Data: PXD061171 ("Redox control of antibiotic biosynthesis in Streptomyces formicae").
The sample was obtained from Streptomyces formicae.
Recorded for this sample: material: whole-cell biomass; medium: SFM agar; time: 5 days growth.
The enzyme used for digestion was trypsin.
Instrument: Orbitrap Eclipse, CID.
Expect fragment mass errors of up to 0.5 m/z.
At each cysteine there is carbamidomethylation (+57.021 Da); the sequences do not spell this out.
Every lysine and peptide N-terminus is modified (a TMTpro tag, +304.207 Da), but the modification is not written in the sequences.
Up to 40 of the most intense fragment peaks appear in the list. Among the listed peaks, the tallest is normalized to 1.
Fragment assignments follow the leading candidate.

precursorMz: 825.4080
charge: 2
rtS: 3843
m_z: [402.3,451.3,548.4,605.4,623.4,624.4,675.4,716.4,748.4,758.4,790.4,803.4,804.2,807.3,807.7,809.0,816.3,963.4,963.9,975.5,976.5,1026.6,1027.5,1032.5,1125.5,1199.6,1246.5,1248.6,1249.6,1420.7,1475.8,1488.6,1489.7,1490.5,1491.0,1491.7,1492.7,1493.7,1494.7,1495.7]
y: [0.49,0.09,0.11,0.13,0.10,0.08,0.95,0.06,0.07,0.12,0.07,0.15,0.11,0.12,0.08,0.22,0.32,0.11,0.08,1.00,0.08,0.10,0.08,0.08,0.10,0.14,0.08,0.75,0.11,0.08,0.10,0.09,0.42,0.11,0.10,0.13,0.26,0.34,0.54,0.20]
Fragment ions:
m/z 402.3: y4
m/z 675.4: y7 +GTD
m/z 790.4: y8 +D
m/z 1125.5: y11 +SFT
m/z 975.5: b6
m/z 1032.5: b7 +G
m/z 1248.6: b9 +TD
m/z 1475.8: b12 +GLG
m/z 816.3: parent-H2O²⁺
m/z 976.5: b6 isotope
m/z 1249.6: b9 isotope
Sequence: GYSFTDGTDGLGR
How sure: near certain, 99%
Molecular formula: C65[13C]7H109N17[15N]2O25
Mass error: -0.2 ppm
Backbone bonds with an ion: 6 of 12
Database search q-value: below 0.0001
Measured neutral mass: 1648.801 Da